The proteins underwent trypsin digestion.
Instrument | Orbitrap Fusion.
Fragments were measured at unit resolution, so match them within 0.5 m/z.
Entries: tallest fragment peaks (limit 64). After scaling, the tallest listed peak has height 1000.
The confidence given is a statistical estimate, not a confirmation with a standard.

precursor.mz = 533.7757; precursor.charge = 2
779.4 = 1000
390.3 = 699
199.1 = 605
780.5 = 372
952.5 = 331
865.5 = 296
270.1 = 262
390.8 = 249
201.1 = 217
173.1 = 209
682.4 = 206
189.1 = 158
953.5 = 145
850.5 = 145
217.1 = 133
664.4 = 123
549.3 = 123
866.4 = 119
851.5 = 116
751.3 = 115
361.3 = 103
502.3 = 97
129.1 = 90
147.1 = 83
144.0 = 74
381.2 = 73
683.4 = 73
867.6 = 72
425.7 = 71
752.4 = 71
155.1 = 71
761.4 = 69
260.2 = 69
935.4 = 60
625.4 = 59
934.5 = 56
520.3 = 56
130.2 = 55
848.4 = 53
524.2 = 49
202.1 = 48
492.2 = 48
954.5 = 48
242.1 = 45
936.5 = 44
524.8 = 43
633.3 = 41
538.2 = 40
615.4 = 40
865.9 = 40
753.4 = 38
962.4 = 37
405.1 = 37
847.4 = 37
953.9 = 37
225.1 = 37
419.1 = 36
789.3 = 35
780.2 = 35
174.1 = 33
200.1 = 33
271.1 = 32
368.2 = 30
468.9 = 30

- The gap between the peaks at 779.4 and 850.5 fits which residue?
  A difference of 71.1 is observed; it matches alanine (A), residue mass 71.0.

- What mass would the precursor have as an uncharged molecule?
  Neutral mass: 1065.537 Da; formula: (m/z − 1.00728) × 2.

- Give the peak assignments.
  y1-H2O (129.1) | y1 (147.1) | a2 (189.1) | b2-H2O (199.1) | b2 (217.1) | y2-H2O (242.1) | b3-H2O (270.1) | y3 (361.3) | y7^2+ (390.3) | y8^2+ (425.7) | precursor-H2O^2+ (524.8) | y5 (625.4) | y6-H2O (664.4) | y6 (682.4) | y6 M+1 (683.4) | y7-H2O (761.4) | y7 (779.4) | b8-H2O (789.3) | y8 (850.5) | y9-NH3 (934.5)

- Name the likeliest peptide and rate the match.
  DTAPGTYTIK
ID confidence: 99%
Other candidates: -

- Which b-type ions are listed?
  b2.

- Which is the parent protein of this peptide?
  Biofilm-associated protein (Nmar_1399, A9A3N3), residues 698 to 707.

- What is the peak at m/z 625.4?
  The ion y5 accounts for m/z 625.4: the last 5 residues (TYTIK), charge 1+.

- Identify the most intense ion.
  The ion y7 gives the peak at m/z 779.4; it corresponds to the last 7 residues (PGTYTIK), charge 1+.